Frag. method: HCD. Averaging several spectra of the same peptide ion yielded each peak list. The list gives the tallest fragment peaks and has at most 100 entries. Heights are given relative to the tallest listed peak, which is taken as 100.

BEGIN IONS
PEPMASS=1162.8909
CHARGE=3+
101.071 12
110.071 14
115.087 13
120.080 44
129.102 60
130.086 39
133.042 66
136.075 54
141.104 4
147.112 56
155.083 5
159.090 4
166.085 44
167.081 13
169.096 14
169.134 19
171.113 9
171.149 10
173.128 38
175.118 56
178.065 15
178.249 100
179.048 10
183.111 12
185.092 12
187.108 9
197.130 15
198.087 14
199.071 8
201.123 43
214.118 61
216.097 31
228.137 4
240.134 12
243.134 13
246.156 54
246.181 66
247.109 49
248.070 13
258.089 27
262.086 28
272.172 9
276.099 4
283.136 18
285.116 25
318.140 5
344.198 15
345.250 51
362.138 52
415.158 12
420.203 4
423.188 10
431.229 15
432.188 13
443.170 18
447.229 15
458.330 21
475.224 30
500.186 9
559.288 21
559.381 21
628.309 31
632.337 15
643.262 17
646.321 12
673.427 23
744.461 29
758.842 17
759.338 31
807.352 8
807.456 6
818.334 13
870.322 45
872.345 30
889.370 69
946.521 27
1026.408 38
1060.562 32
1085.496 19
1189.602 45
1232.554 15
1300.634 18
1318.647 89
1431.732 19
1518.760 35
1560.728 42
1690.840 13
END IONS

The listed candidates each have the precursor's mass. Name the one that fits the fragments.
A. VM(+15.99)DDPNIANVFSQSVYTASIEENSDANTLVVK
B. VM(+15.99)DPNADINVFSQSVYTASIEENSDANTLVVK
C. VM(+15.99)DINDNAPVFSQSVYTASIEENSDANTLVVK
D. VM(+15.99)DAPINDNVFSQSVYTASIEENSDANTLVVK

C, that is, VM(+15.99)DINDNAPVFSQSVYTASIEENSDANTLVVK.

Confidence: very strong, 99%
Ion assignments:
- immonium Q, 101.071
- immonium F, 120.080
- y1-H2O, 129.102
- y1-NH3, 130.086
- immonium Y, 136.075
- internal-AP-CO, 141.104
- y1, 147.112
- internal-AP, 169.096
- internal-PV-CO, 169.134
- y3++, 173.128
- b2-CH4SO, 183.111
- internal-SV, 187.108
- internal-PV, 197.130
- internal-SQ-H2O, 198.087
- internal-SI, 201.123
- internal-SQ, 216.097
- internal-IN, 228.137
- internal-IE, 243.134
- y2, 246.181
- b2, 247.109
- internal-NAP, 283.136
- internal-PVF, 344.198
- y3, 345.250
- b3, 362.138
- internal-NDNA, 415.158
- internal-YTAS, 423.188
- internal-PVFS, 431.229
- a4, 447.229
- y4, 458.330
- b4, 475.224
- internal-PVFSQ, 559.288
- y5, 559.381
- internal-PVFSQS, 646.321
- y6, 673.427
- y7, 744.461
- b7, 818.334
- b8-NH3, 872.345
- b8, 889.370
- y9, 946.521
- y10, 1060.562
- b10, 1085.496
- y11, 1189.602
- b11, 1232.554
- y12-H2O, 1300.634
- y12, 1318.647
- y13, 1431.732
- y14, 1518.760
- y16, 1690.840